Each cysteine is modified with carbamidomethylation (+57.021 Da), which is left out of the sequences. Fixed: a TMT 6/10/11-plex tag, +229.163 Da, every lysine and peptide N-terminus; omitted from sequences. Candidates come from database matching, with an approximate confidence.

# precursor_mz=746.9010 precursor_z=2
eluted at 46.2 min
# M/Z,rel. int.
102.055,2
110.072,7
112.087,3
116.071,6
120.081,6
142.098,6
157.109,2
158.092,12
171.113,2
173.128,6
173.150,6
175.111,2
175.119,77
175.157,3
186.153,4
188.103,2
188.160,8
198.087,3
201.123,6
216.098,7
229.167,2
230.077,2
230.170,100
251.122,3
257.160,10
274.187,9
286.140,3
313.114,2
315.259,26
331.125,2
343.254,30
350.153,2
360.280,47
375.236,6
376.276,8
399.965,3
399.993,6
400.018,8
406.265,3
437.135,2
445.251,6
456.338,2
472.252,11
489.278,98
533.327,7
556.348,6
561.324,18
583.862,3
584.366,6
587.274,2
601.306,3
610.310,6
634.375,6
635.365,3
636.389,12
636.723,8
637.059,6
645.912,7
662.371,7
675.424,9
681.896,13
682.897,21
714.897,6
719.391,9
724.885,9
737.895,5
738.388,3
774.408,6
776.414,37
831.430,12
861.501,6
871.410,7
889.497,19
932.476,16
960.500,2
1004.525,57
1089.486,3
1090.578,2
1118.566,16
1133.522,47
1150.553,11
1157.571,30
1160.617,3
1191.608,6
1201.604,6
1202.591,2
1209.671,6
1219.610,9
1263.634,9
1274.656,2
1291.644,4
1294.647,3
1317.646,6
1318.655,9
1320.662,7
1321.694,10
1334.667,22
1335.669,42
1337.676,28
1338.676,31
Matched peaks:
y1: 175.119
y2: 274.187
y3: 375.236
y4: 489.278
y7: 774.408
y8: 831.430
y9: 932.476
y10: 1150.553
b1: 343.254
b2: 561.324
b3: 662.371
b4: 719.391
b5: 776.414
b6: 889.497
b7: 1004.525
b8: 1118.566
b9: 1219.610
y1-H2O: 157.109
y1-NH3: 158.092
y2-NH3: 257.160
y4-NH3: 472.252
y5-NH3: 587.274
y10-NH3: 1133.522
b9-H2O: 1201.604
b9-NH3: 1202.591
a1: 315.259
a2: 533.327
a3: 634.375
a6: 861.501
a8: 1090.578
precursor-H2O^2: 737.895
precursor-NH3^2: 738.388
int(GL): 171.113
int(TV-CO): 173.128
int(NT-CO): 188.103
int(NT-H2O): 198.087
int(TV): 201.123
int(NT): 216.098
int(DN): 230.077
int(GLD): 286.140
int(DNT-H2O): 313.114
int(DNT): 331.125
immonium R-NH3: 112.087
cleaved tag: 230.170
Likeliest peptide: LW[Dioxidation]TGGLDNTVR
ID confidence: good
PTMs: dioxidation on W2
Formula: C62[13C]4H106N17[15N]O21
Calculated mass: 1491.7884 Da
Mass error: -0.7 ppm
Matched intensity: 60%
Precursor neutral mass: 1491.787 Da

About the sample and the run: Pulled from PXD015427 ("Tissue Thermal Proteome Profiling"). Species: Rattus norvegicus. For digestion, trypsin was used. Instrument used: Q Exactive. Fragmentation used: HCD.